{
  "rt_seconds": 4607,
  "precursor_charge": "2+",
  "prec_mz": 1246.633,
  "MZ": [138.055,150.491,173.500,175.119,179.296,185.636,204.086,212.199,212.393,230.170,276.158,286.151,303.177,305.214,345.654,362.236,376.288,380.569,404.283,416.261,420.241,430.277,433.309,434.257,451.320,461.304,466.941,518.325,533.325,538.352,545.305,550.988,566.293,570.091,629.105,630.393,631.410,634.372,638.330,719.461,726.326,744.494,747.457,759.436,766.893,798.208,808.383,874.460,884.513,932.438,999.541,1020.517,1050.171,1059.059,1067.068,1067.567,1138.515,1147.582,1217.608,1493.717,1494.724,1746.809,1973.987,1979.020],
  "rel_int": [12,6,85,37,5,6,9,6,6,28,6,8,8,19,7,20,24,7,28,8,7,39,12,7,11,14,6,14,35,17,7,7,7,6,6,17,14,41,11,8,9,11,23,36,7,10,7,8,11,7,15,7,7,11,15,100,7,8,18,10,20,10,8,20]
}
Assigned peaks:
y_1	175.119
y_2-NH3	286.151
y_2	303.177
cleaved tag	305.214
a_1	376.288
b_1	404.283
y_3	416.261
b_2	533.325
y_5	630.393
b_3	634.372
a_4	719.461
b_4	747.457
y_6	759.436
y_7	874.460
b_5	884.513
b_6	999.541
y_11	1217.608
y_13	1493.717
ID: (+304.21)-VETLHDFEAANSDELTLQR
Confidence: 0.99
Lower-ranked matches: none
Explained intensity: 35%
Cleavages seen: 13 of 18
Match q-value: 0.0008
Protein: Amphiphysin (Amph, O08838)
Measured neutral mass: 2491.251 Da

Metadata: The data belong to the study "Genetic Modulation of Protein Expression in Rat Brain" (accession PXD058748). The specimen is from Rattus norvegicus. Protease for the digest: trypsin. MS instrument: Orbitrap Fusion | fragmentation: HCD.